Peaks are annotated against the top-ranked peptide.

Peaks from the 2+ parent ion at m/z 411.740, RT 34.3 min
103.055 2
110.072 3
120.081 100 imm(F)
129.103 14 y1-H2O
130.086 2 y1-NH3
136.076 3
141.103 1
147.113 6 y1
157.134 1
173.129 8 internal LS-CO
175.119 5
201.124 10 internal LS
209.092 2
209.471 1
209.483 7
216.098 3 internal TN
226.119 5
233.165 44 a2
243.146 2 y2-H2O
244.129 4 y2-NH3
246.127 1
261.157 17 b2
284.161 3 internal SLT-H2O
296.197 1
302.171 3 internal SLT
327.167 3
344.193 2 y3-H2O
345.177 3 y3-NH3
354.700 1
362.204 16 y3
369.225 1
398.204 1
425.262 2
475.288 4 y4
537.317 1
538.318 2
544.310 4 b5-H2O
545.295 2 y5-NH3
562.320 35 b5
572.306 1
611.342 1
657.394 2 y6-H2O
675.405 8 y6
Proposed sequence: FLSLTNK, probability 99%
Modified residues: none
Matched intensity: 86%
Bonds covered: 6 of 6
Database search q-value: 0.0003
Measured neutral mass: 821.465 Da
Residues the ladder does not order: none

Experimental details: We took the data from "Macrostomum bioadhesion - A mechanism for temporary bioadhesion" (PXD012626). The material is from Macrostomum lignano. Conditions of this sample: strain: DV1; material: tail tissue; extract: deglycosylated. Enzyme: trypsin. The instrument in this experiment was Q Exactive; ions were fragmented by HCD.